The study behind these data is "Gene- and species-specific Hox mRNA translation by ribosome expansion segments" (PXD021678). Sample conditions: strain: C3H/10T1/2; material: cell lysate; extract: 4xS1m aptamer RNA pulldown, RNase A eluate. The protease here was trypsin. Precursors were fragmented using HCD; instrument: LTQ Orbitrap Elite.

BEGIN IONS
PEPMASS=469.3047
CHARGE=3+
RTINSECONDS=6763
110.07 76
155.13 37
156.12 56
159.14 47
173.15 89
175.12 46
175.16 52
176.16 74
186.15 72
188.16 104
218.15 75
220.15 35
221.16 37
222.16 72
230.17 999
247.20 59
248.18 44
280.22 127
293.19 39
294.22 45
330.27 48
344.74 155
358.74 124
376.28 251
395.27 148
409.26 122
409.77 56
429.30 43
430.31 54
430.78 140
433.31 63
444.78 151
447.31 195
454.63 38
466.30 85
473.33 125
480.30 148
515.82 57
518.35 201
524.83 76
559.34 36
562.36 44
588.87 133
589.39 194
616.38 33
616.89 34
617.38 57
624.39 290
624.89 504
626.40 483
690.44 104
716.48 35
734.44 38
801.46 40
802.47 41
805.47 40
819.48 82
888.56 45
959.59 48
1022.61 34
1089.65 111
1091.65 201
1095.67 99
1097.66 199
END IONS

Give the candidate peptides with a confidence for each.
[TMT6plex]-K[TMT6plex]ETAAAK[TMT6plex] - 99%

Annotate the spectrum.
230.17 whole tag, 294.22 b1 2+, 358.74 b2 2+, 376.28 y1, 409.26 b3 2+, 429.30 y2-H2O, 444.78 b4 2+, 447.31 y2, 480.30 b5 2+, 515.82 b6 2+, 518.35 y3, 589.39 y4, 690.44 y5, 716.48 b2, 819.48 y6, 888.56 b4, 959.59 b5

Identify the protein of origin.
Ribonuclease pancreatic (RNASE1, P61823, Bos taurus), residues 27 to 33.

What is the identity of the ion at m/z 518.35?
The signal at m/z 518.35 is annotated y3: the last 3 residues (AAK), charge 1+.